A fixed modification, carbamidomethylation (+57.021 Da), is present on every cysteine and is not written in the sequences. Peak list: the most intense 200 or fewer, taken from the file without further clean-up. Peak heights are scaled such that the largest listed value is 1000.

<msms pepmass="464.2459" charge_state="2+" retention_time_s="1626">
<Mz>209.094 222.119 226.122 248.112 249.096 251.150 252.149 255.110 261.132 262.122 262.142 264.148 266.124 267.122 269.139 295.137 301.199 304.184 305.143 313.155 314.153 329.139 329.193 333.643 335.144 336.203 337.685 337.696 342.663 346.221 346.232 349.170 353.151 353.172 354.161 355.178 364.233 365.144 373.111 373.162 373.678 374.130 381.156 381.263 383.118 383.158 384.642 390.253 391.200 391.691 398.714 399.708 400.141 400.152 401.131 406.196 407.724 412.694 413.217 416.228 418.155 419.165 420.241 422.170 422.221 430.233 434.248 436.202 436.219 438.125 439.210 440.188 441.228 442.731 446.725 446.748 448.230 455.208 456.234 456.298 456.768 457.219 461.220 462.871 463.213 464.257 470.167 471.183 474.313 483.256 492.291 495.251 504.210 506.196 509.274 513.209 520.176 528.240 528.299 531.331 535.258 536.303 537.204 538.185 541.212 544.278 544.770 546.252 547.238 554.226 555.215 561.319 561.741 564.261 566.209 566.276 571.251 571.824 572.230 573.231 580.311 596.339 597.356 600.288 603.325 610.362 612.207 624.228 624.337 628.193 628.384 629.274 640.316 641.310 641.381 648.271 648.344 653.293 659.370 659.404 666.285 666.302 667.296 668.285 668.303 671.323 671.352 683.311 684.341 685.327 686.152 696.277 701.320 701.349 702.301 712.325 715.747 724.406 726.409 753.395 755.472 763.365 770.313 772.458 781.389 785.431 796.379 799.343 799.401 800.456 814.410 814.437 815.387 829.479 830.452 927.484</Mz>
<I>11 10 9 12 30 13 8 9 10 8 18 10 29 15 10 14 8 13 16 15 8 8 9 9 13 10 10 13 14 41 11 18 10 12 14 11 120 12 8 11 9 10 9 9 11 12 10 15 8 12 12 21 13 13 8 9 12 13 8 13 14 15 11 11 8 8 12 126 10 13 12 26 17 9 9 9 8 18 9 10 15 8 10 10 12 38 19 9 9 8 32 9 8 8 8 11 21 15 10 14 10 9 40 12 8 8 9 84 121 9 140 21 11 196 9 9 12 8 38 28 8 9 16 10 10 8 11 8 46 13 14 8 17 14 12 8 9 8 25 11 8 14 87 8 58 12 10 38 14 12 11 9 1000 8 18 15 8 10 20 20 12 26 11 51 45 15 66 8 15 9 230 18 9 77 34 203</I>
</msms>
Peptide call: LLHQSSDK
Confidence: 0.99
Alternatives: none close
PTMs: none
Chemical formula: C39H66N12O14
Calculated monoisotopic mass: 926.4821 Da
From protein: Myosin-9 (Myh9, Q8VDD5)
Neutral mass: 926.477 Da
Peptide ends: one end was not made by the enzyme
Assigned peaks:
251.15  int(LH)
262.14  y2
266.12  int(HQ)
346.22  b3-H2O
349.17  y3
364.23  b3
391.20  b7 2+
418.16  int(QSSD)
436.20  y4
440.19  int(HQSS)
492.29  b4
546.25  y5-H2O
547.24  y5-NH3
561.32  b5-H2O
564.26  y5
648.34  b6-H2O
683.31  y6-H2O
701.32  y6
763.37  b7-H2O
781.39  b7
814.41  y7
927.48  parent

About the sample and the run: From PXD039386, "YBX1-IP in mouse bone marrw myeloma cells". Organism(s): Mus musculus. Experimental condition: material: bone marrow myeloma cells; treatment: immunoprecipitation with anti-YBX1 antibody; extract: YBX1 immunoprecipitate, in-gel trypsin digest. Proteins were proteolysed with trypsin. Setup: Q Exactive HF, CID.